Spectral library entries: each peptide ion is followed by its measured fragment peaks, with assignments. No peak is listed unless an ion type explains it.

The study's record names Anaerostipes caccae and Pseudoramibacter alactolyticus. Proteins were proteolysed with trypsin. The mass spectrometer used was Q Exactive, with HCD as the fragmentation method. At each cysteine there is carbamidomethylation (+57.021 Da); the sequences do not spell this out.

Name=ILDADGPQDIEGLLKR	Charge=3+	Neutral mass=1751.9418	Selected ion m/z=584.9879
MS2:
127.086|34 <int(GP-CO)>
155.081|66 <int(GP)>
159.076|130 <int(DA-CO)>
175.118|361 <y1>
187.071|175 <int(DA)>
199.180|999 <a2>
201.123|104 <int(LD-CO)>
226.118|77 <int(PQ)>
227.175|332 <b2>
229.119|121 <int(LD)>
244.091|67 <int(QD)>
283.139|84 <int(GPQ)>
300.156|139 <int(LDA)>
302.099|57 <int(DAD)>
303.213|148 <y2>
341.146|151 <int(PQD)>
342.202|113 <b3>
359.121|84 <int(DADG)>
398.168|217 <int(DGPQ)>
416.297|189 <y3>
527.803|98 <y9-NH3(2+)>
613.349|524 <y11(2+)>
670.864|240 <y12(2+)>
706.382|108 <y13(2+)>
706.883|108 <y13(2+) isotope>
715.446|776 <y6>
754.893|61 <y14-H2O(2+)>
763.888|407 <y14(2+)>
810.404|89 <b8>
820.431|137 <y15(2+)>
828.528|395 <y7>
943.555|688 <y8>
1054.581|94 <y9-NH3>
1071.609|200 <y9>
1168.656|227 <y10>
1225.688|180 <y11>
1340.715|81 <y12>
Conf.: 0.99

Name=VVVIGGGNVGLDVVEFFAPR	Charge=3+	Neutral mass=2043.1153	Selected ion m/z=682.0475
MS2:
171.113|114 <int(IG)>
171.149|305 <a2>
175.119|78 <y1>
187.107|79 <int(DV-CO)>
199.144|603 <b2>
201.124|76 <int(LD-CO)>
215.103|49 <int(DV)>
229.118|105 <int(LD)>
255.145|203 <y2-NH3>
272.173|299 <y2>
286.141|145 <int(GLD)>
298.213|360 <b3>
343.209|354 <y3>
411.299|90 <b4>
490.275|399 <y4>
637.347|785 <y5>
696.407|165 <b8>
766.390|999 <y6>
795.479|206 <b9>
852.494|153 <b10>
865.454|983 <y7>
964.525|318 <y8>
1079.543|442 <y9>
1192.656|132 <y10>
1249.644|423 <y11>
Conf.: 0.99

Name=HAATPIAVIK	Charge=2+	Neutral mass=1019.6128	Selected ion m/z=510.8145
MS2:
72.081|577 <Imm-V>
74.061|88 <Imm-T>
84.081|319 <Imm-K-NH3>
86.097|999 <Imm-L/I>
110.071|933 <Imm-H>
129.102|434 <y1-H2O>
130.086|217 <y1-NH3>
143.118|63 <int(AV-CO)>
147.113|380 <y1>
155.081|40 <int(AT-H2O)>
171.112|40 <int(AV)>
173.092|42 <int(AT)>
181.109|240 <a2>
209.103|516 <b2>
211.144|42 <int(PI)>
239.624|64 <b5(2+)>
260.197|256 <y2>
262.130|69 <b3-H2O>
280.139|55 <b3>
282.182|53 <int(PIA)>
331.685|85 <b7(2+)>
359.266|49 <y3>
363.173|61 <b4-H2O>
381.187|124 <b4>
381.250|71 <int(PIAV)>
430.303|67 <y4>
591.326|63 <b6>
640.437|86 <y6>
644.345|50 <b7-H2O>
662.365|208 <b7>
743.419|41 <b8-H2O>
761.423|131 <b8>
812.527|153 <y8>
874.518|38 <b9>
883.565|153 <y9>
Conf.: 0.99